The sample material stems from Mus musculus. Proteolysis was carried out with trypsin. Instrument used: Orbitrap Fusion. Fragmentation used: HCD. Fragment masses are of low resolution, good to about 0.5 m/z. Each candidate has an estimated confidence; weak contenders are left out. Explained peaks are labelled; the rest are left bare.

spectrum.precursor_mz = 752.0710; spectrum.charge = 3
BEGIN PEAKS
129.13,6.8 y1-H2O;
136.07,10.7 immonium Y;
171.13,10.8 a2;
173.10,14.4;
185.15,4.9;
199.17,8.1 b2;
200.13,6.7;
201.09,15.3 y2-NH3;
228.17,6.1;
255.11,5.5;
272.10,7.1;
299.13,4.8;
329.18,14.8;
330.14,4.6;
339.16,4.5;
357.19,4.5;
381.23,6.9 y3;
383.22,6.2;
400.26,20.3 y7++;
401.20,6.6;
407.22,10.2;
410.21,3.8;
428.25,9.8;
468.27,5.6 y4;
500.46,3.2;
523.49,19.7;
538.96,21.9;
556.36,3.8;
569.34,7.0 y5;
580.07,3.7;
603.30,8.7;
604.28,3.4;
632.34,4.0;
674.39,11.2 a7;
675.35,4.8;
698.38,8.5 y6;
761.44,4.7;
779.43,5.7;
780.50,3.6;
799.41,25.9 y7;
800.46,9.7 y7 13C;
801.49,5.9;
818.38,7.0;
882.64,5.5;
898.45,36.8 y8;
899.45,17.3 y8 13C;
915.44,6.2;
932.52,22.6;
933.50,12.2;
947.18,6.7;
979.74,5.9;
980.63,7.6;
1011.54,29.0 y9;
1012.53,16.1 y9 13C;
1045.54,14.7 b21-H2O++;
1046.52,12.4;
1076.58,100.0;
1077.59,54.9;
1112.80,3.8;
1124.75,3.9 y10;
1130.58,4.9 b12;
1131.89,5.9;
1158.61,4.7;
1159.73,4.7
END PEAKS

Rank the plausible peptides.
VVPPPDPVASGNIIVTETSYAK, probability 99%

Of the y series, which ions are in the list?
y3, y4, y5, y6, y7, y8, y9 and y10.

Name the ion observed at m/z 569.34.
The peak at m/z 569.34 is the ion y5, which here means the last 5 residues (TSYAK), charge 1+.